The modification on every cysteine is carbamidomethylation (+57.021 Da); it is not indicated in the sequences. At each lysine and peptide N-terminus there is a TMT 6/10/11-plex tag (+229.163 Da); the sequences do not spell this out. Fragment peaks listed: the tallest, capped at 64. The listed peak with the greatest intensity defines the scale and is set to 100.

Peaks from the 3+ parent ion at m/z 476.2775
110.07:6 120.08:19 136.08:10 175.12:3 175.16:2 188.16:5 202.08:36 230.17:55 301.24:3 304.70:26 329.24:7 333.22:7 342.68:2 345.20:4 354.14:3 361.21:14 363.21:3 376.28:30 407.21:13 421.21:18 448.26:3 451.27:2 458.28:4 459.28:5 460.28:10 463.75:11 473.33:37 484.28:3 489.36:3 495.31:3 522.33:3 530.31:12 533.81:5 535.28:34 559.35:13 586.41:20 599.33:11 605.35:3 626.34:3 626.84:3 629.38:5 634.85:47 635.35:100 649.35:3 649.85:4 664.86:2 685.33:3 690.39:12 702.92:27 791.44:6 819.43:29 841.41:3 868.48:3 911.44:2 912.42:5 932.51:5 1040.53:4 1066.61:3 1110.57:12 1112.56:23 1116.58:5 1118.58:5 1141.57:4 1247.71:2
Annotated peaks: 230.17 whole tag; 333.22 a1; 361.21 b1; 376.28 y1; 460.28 b2; 473.33 y2; 484.28 y6^2; 533.81 y7^2; 559.35 b3; 586.41 y3; 690.39 b4; 841.41 b5; 868.48 y5; 1066.61 y7
Sequence: MVVMEIPK and a sodium ion in place of a proton (+21.982 Da), position not fixed by the fragments, probability 0.90
Neutral mass: 1425.811 Da

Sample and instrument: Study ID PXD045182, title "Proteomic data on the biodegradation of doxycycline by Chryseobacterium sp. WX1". The specimen is from Chryseobacterium sp. P567. Sample details: strain: WX1; material: cells; time: 24 h; medium: doxycycline degradation medium. For digestion, trypsin was used. MS2 spectra: HCD, acquired on Orbitrap Exploris 480.